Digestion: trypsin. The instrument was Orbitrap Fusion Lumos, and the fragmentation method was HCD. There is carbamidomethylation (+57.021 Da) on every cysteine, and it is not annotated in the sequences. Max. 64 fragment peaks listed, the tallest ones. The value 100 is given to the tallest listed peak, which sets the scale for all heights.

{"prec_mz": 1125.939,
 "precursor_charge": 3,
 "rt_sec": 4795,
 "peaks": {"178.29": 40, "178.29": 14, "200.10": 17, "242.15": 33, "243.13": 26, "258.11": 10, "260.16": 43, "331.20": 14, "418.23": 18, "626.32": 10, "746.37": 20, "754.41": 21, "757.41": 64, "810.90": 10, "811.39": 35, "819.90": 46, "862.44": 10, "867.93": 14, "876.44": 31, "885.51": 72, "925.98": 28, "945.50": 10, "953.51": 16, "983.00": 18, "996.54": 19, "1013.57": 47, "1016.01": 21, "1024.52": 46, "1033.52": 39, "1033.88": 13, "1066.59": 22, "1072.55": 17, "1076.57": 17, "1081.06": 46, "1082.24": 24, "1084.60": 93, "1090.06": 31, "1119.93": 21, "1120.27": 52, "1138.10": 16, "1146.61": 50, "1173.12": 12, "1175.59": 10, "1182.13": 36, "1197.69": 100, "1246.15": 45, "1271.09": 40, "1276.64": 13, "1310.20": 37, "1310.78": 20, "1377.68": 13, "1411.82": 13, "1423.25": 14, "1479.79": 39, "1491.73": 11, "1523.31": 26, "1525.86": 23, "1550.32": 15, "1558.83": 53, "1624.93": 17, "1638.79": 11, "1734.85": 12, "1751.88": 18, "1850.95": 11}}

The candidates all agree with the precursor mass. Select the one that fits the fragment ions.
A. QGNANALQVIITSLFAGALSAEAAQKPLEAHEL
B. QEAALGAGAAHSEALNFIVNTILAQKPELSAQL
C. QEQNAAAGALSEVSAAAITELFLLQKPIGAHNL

Answer: B
Matches among the b and y ions: 0 for A, 33 for B and 1 for C.

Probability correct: 99%
Matched peaks:
y2 +QL: 260.16
y3 +A: 331.20
y4 +S: 418.23
y7 +PEL: 757.41
y8 +K: 885.51
y9 +Q: 1013.57
y10 +A: 1084.60
y11 +L: 1197.69
y12 +I: 1310.78
y13 +T: 1411.82
y14 +N: 1525.86
y15 +V: 1624.93
b2 +QE: 258.11
b15: 1377.68
b16 +N: 1491.73
b16++: 746.37
b17 +F: 1638.79
b17++: 819.90
b18 +I: 1751.88
b18++: 876.44
b19 +V: 1850.95
b19++: 925.98
b20++ +N: 983.00
b21++ +T: 1033.52
b22++ +I: 1090.06
b23++ +L: 1146.61
b24++ +A: 1182.13
b25++ +Q: 1246.15
b26++ +K: 1310.20
b28++ +PE: 1423.25
b29++ +L: 1479.79
b30++ +S: 1523.31
b31++ +A: 1558.83
y2-H2O: 242.15
y2-NH3: 243.13
y9-NH3: 996.54
y10-H2O: 1066.59
b17-H2O++: 810.90
b17-NH3++: 811.39
b18-NH3: 1734.85
b18-NH3++: 867.93
b21-H2O++: 1024.52
b22-H2O++: 1081.06
b23-NH3++: 1138.10
b24-H2O++: 1173.12
b31-NH3++: 1550.32
prec-H2O+++: 1119.93
prec-NH3+++: 1120.27
int. AQ: 200.10
int. PELSAQ: 626.32